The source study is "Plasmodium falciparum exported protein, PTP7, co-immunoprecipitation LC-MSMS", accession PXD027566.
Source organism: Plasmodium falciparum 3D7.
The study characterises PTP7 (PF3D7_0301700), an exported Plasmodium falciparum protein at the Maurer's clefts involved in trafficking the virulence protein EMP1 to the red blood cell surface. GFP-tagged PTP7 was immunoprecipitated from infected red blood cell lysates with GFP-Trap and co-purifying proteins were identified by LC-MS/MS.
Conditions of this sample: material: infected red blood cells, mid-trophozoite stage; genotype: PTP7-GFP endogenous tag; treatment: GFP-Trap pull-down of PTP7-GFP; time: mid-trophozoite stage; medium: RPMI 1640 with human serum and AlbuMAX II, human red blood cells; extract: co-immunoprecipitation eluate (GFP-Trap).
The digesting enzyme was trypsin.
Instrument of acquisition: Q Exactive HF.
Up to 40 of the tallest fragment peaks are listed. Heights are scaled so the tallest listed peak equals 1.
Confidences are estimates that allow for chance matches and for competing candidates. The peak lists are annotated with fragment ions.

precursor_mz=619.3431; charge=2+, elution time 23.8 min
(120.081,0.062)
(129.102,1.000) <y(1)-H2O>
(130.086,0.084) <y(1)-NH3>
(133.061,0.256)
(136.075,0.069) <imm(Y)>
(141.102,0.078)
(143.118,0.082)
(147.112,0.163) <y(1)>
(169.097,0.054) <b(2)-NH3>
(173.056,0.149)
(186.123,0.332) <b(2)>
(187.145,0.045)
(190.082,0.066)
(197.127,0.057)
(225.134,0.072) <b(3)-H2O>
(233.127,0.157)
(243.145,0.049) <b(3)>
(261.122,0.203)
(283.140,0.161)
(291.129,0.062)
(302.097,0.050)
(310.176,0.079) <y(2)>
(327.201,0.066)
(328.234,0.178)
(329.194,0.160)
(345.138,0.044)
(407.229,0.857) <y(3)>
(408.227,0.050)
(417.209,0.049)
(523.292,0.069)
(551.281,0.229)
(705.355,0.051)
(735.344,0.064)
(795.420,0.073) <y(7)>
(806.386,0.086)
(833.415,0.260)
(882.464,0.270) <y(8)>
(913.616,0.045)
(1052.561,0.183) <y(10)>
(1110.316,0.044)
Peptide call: GKGISSSTLPYK
Match probability: 99%
Alternative assignments: nothing close
PTMs: none; Molecular formula: C55H92N14O18; Error: +0.2 ppm; Matched intensity: 54%; Backbone bonds with an ion: 7 of 11; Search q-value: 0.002; Source protein: 40S ribosomal protein S15 (PF3D7_1358800, Q8IDB0); Location: 8-19; Precursor neutral mass: 1236.672 Da; Order not shown by the fragments: G1-K2, S6-L9